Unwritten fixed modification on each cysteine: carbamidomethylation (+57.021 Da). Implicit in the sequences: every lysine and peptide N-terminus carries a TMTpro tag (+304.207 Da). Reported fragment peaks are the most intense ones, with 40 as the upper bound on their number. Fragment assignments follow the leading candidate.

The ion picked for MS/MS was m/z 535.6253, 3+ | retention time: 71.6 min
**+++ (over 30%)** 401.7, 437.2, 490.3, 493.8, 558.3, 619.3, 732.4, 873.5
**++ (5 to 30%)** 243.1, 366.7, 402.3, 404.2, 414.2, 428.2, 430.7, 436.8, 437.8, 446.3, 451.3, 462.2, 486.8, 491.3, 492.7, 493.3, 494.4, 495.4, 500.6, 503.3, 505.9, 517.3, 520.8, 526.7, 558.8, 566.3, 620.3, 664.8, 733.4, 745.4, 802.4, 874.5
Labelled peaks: 490.3 -> y4 | 619.3 -> y5 | 732.4 -> y6 | 366.7 -> y6++ | 402.3 -> y7++ | 430.7 -> y8++ | 404.2 -> b1 | 745.4 -> b4 | 802.4 -> b5 | 873.5 -> b6 | 437.2 -> b6++ | 493.8 -> b7++ | 558.3 -> b8++ | 428.2 -> b6-H2O++ | 491.3 -> y4 13C | 620.3 -> y5 13C | 733.4 -> y6 13C | 874.5 -> b6 13C
ID: VPDEGALEPAFR - 99%
Calculated mass: 1603.8531 Da
Error: +0.6 ppm
Explained intensity: 69%
Cleavages seen: 6 of 11
Observed mass: 1603.854 Da

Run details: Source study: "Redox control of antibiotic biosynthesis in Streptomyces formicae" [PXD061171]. Sample organism: Streptomyces formicae. Sample conditions: material: whole-cell biomass; medium: SFM agar; time: 5 days growth. The proteins had been digested by trypsin. Data were collected with CID fragmentation on Orbitrap Eclipse. Expect fragment mass errors of up to 0.5 m/z.